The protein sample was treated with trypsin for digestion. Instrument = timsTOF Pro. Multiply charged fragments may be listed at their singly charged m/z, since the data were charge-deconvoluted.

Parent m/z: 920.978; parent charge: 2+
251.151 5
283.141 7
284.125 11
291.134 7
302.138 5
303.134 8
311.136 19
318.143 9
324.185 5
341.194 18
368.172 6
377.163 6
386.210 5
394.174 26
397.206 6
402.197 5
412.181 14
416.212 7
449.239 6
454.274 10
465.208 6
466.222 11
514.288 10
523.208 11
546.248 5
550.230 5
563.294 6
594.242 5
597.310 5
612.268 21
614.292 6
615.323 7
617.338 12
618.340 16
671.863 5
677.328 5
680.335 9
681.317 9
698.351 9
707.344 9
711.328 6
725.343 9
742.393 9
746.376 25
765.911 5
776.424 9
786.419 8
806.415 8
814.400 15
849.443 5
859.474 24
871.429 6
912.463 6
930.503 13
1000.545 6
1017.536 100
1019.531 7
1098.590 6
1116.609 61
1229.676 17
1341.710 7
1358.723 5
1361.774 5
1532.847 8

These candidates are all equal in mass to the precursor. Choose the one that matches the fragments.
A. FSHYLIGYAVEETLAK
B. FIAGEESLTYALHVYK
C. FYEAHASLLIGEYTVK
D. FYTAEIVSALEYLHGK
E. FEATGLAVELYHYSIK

Choice D, FYTAEIVSALEYLHGK.

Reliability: 0.99
Peak identities:
251.151 → int(LH)
283.141 → a2+
311.136 → b2+
341.194 → y3+
394.174 → b3-H2O+
412.181 → b3+
454.274 → y4+
465.208 → b4-H2O+
612.268 → b5+
617.338 → y5+
707.344 → b6-H2O+
725.343 → b6+
746.376 → y6+
765.911 → y14++
806.415 → b7-H2O+
859.474 → y7+
912.463 → prec-NH3++
930.503 → y8+
1017.536 → y9+
1098.590 → y10-H2O+
1116.609 → y10+
1229.676 → y11+
1341.710 → y12-NH3+
1358.723 → y12+